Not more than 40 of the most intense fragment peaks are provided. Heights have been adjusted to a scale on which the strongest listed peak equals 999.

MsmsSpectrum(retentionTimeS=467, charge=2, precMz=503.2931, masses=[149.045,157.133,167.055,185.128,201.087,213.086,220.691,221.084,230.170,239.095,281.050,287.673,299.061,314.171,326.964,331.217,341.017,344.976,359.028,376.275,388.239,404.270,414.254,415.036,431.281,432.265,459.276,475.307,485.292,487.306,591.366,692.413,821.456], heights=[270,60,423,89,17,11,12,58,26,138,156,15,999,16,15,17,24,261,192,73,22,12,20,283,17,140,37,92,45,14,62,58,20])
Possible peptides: {"LAETSQK(tmt)": 0.60}
Ion assignments:
185.128	b2
376.275	y1
591.366	y3
157.133	a2
692.413	y4
230.170	tag ion
821.456	y5
314.171	b3
487.306	y2-17

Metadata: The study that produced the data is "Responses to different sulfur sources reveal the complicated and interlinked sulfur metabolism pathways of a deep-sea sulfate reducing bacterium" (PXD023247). The sample was taken from Oceanidesulfovibrio marinus. Proteolysis: trypsin. Acquisition details: instrument Q Exactive Plus, fragmentation HCD.